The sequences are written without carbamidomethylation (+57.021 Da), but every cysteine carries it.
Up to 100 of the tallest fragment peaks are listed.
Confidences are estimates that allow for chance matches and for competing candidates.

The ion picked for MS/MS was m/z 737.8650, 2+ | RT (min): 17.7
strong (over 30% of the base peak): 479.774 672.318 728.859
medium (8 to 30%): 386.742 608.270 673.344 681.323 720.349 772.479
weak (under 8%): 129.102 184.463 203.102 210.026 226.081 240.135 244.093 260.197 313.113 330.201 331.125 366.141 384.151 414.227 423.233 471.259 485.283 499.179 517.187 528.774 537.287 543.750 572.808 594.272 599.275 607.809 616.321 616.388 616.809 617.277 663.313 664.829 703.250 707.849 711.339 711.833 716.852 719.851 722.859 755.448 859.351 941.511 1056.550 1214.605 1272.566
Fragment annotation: 260.197 y2, 772.479 y6, 386.742 y6 2+, 479.774 y8 2+, 537.287 y9 2+, 572.808 y10 2+, 616.321 y11 2+, 673.344 y12 2+, 244.093 b2, 331.125 b3, 517.187 b5, 703.250 b7, 859.351 b8, 543.750 b10 2+, 608.270 b11 2+, 672.318 b12 2+, 755.448 y6-NH3, 941.511 y8-NH3, 471.259 y8-NH3 2+, 1056.550 y9-NH3, 528.774 y9-NH3 2+, 1214.605 y11-NH3, 607.809 y11-NH3 2+, 664.829 y12-NH3 2+, 226.081 b2-H2O, 313.113 b3-H2O, 384.151 b4-H2O, 499.179 b5-H2O, 663.313 b12-H2O 2+, 728.859 prec-H2O 2+, 485.283 int. AREK
Peptide: ENSADADRAREKL
Conf.: 0.99
Formula: C58H99N21O24
Mass error: -1.2 ppm
Backbone bonds with an ion: 10 of 12
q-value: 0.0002
Residues the ladder does not order: A6-D7, A9-R10

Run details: Organism of origin: Homo sapiens. Protease used: chymotrypsin. Run on Q Exactive Plus, fragmented with HCD.